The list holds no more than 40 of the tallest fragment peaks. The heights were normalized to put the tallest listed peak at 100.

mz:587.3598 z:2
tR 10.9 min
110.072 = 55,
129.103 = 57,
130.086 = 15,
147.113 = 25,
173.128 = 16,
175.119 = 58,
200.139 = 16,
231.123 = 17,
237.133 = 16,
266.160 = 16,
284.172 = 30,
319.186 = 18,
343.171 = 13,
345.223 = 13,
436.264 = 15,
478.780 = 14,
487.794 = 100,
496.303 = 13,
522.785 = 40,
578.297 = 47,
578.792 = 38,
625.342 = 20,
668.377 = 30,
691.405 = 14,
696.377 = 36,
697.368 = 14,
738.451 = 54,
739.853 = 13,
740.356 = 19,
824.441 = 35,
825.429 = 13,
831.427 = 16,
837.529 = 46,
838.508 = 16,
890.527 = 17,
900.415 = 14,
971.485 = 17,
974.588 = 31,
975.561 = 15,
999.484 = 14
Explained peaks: 147.113 [y(1) +K], 284.172 [y(2) +H], 738.451 [y(6)], 837.529 [y(7) +V], 974.588 [y(8) +H], 487.794 [y(8)++], 200.139 [b(2) +AK], 436.264 [b(4) +HV], 129.103 [y(1)-H2O], 130.086 [y(1)-NH3], 266.160 [y(2)-H2O], 478.780 [y(8)-H2O++], 319.186 [b(3)-H2O], 110.072 [imm. H]
Interpretation: AKHVLEVLHK
Est. probability: 0.99
Chemical formula: C54H92N16O13; Precursor error: +1.8 ppm; Bond coverage: 5 of 9; Source protein: Uncharacterized protein (SAMN02745219_02334, A0A1M6II45); Position in protein: 91-100; Precursor neutral mass: 1172.705 Da; Order not fixed by the main ion series: A1-K2, L5-L8

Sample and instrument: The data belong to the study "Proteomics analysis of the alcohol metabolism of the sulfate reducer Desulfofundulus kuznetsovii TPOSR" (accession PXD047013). Sample origin: Desulfofundulus sp. TPOSR. Sample details: strain: TPOSR (DSM 110707); genome: GCF_011393055.1; material: cells; treatment: lactate (20 mM) as electron donor; time: mid-exponential phase. Digest: trypsin. Which instrument and fragmentation? Orbitrap Exploris 480 and HCD.